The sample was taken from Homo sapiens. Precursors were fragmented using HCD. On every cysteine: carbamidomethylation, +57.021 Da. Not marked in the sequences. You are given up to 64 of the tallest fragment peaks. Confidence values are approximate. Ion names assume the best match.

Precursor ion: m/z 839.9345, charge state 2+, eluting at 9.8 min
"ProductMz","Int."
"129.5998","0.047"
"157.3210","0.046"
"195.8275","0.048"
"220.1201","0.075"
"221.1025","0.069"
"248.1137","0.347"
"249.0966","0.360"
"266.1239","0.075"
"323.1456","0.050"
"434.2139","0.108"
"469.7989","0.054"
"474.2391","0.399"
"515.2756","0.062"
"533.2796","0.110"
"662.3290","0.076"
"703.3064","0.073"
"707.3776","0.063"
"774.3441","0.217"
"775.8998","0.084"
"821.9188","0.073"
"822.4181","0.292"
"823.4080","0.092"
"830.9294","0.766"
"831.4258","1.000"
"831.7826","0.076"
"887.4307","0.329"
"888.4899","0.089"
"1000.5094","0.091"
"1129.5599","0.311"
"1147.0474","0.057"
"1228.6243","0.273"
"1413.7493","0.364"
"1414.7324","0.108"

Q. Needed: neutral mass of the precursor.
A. The expression (m/z − 1.00728) × 2 evaluates to 1677.854 Da.

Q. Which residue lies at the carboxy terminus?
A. Arginine, written R.

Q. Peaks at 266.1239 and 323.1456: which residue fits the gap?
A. The separation is 57.0217, consistent with glycine (G) at residue mass 57.0215.

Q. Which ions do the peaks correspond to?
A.
474.2391 → y4
703.3064 → y6
774.3441 → y7
887.4307 → y8
1000.5094 → y9
1129.5599 → y10
1228.6243 → y11
1413.7493 → y13
707.3776 → y13²⁺
775.8998 → y14²⁺
266.1239 → b2
323.1456 → b3
248.1137 → b2-H2O
249.0966 → b2-NH3
434.2139 → b4-NH3
533.2796 → b5-NH3
662.3290 → b6-NH3
888.4899 → b8-NH3
830.9294 → precursor-H2O²⁺
831.4258 → precursor-NH3²⁺

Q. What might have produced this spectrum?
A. QHGKVEIIANDQGNR, 99%